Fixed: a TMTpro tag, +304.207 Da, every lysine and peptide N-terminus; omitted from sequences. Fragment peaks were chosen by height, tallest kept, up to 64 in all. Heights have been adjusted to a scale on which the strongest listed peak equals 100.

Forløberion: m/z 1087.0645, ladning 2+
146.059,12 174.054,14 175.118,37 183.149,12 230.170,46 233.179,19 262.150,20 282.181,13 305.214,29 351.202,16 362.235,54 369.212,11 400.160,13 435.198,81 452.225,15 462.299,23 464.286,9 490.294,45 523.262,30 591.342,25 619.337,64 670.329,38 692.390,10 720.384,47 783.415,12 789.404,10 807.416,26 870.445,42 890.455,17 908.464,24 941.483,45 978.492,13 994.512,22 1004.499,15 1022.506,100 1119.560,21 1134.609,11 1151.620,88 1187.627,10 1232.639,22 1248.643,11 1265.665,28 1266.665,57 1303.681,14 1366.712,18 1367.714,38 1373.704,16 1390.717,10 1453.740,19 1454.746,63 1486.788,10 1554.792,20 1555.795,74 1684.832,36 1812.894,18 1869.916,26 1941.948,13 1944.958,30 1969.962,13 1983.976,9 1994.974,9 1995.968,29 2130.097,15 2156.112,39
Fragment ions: 175.118 y1, 262.150 y2, 282.181 internal PIA, 305.214 whole tag, 362.235 b1, 369.212 internal PIAS, 435.198 y3-NH3, 452.225 y3, 462.299 a2, 490.294 b2, 523.262 y4, 591.342 a3, 619.337 b3, 670.329 y5, 692.390 a4, 720.384 b4, 783.415 y6, 789.404 b5-H2O, 807.416 b5, 870.445 y7, 890.455 b6-H2O, 908.464 b6, 941.483 y8, 994.512 a7, 1004.499 b7-H2O, 1022.506 b7, 1119.560 b8, 1151.620 y10, 1232.639 b9, 1248.643 y11-NH3, 1265.665 y11, 1303.681 b10, 1366.712 y12, 1390.717 b11, 1453.740 y13, 1554.792 y14
Leading candidate: GQETSTNPIASIFAW(kyn)SR
P(correct): 90%
Runners-up: n/a
Modifications: oxidation to kynurenine on W15 | Formula: C89[13C]7H150N24[15N]2O31 | Precursor error: +0.4 ppm | Matched intensity: 62% | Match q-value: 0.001 | Source protein: Isocitrate dehydrogenase [NADP] cytoplasmic (Idh1, O88844) | Location: 322-338 | Protein's organism: Mus musculus | Order taken from the database: none

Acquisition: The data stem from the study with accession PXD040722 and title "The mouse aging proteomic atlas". The specimen is from Mus musculus. Sample details: strain: C57BL/6J; genotype: wild type; mixed in run: ages 6, 15, 24 and 30 months. The enzyme used for digestion was trypsin. MS used: Orbitrap Fusion Lumos.